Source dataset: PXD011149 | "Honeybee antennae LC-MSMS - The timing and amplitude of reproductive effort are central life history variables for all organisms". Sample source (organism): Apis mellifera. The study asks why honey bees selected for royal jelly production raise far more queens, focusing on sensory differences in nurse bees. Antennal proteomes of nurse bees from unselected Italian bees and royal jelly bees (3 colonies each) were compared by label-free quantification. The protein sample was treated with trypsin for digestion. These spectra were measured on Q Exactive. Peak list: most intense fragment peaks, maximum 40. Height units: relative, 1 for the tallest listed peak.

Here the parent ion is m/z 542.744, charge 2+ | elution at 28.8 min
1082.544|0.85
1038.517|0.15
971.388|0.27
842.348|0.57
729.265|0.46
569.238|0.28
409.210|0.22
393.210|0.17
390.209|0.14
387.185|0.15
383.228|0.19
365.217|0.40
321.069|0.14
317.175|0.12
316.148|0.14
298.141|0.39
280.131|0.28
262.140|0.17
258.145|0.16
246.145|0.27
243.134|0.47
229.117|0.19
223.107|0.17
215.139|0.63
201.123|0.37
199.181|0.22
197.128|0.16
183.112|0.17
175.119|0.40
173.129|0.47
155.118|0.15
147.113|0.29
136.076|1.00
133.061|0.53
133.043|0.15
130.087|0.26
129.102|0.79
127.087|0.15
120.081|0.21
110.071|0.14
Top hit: IEIC(+57.02)C(+57.02)FDK (0.99)
Modified residues: carbamidomethylation on C4 and carbamidomethylation on C5 | Elemental formula: C46H73N11O15S2 | Backbone bonds with an ion: 7 of 7 | Source protein: Manganese-transporting ATPase 13A1 (412741, A0A7M7R6G3) | Protein positions: 479-486 | Measured neutral mass: 1083.473 Da | Residues whose order the peaks leave open: none
Peak assignments: Imm-F = 120.081, y1-H2O = 129.102, y1-NH3 = 130.087, Imm-C(cam) = 133.043, y1 = 147.113, a2 = 215.139, b2 = 243.134, y2 = 262.140, y3 = 409.210, y4 = 569.238, y5 = 729.265, y6 = 842.348, y7 = 971.388